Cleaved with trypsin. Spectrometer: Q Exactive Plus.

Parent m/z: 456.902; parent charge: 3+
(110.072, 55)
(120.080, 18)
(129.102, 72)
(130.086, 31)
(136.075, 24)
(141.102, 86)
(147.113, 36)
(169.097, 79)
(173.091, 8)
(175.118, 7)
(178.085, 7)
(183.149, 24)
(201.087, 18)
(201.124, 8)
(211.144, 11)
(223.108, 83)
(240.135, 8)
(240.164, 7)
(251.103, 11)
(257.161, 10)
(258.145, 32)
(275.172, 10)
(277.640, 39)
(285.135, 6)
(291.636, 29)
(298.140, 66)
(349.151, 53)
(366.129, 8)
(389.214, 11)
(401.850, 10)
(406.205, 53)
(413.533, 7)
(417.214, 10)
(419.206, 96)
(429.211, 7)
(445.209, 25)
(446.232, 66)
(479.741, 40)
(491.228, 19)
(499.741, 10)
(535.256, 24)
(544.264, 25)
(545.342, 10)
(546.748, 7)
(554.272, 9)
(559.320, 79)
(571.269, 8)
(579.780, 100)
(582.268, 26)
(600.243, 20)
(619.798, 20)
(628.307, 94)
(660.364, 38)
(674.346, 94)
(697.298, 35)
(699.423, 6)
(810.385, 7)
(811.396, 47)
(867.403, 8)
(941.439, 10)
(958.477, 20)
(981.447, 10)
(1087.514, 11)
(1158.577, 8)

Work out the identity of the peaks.
y10^2 = 579.780, y11^3 = 419.206, y11^2 = 628.307, y6 = 674.346, int. PA-CO = 141.102, y5 = 559.320, int. PA = 169.097, y1-H2O = 129.102, y4 = 446.232, int. PAE = 298.140, imm. H = 110.072, y7^2 = 406.205, y8^2 = 479.741, y1 = 147.113, int. PAEFHD = 697.298, y2-NH3 = 258.145, y1-NH3 = 130.086, int. PAEFH = 582.268, y9^2 = 544.264, int. PAEF = 445.209, a2 = 183.149, y9-H2O^2 = 535.256, y8 = 958.477, y11-NH3^2 = 619.798, int. AE = 201.087, imm. F = 120.080, y3 = 389.214, b2 = 211.144, y9 = 1087.514, y8-NH3 = 941.439, y2-H2O = 257.161, y2 = 275.172, y10-NH3^2 = 571.269, int. AE-CO = 173.091, b7 = 810.385, y4-NH3 = 429.211, int. FH = 285.135

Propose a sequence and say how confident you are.
1. IPAEFHDLGNQK, confident